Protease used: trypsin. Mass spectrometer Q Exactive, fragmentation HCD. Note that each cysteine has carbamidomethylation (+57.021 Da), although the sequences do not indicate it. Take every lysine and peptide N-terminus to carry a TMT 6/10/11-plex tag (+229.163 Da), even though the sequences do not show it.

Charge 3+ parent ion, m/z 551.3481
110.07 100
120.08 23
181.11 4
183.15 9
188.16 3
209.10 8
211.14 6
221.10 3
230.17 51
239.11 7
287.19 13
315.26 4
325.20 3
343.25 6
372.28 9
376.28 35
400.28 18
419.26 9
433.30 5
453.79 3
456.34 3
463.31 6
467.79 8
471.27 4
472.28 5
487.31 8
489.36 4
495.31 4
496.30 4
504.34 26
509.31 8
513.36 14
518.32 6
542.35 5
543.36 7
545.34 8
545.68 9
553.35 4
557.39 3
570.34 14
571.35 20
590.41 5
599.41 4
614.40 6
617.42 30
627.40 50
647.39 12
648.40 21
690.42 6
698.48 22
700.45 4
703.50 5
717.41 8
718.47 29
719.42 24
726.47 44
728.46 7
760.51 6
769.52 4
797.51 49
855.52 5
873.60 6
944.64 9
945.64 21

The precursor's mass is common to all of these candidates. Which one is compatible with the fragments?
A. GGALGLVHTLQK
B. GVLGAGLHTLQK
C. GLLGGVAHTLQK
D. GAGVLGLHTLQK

Chosen: C (GLLGGVAHTLQK). Per candidate, the matched b and y ions number 9 for A, 10 for B, 14 for C and 10 for D.

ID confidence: near certain
Fragment assignments: Imm-H (110.07), cleaved tag (230.17), b5 (627.40), b7 (797.51), b6 (726.47), y1 (376.28), y3 (617.42), y4 (718.47), y2 (504.34), a6 (698.48), b2 (400.28), y9²⁺ (570.34), b3 (513.36), b1 (287.19), precursor-H2O³⁺ 13C (545.68), y5-H2O²⁺ (419.26), a2 (372.28), b9-H2O²⁺ (509.31), y2-NH3 (487.31), internal AH (209.10), precursor-H2O³⁺ (545.34), b8²⁺ (467.79), internal HT (239.11), b9²⁺ (518.32), y5 (855.52), y3-H2O (599.41), y4-H2O (700.45), internal AH-CO (181.11), internal HT-H2O (221.10)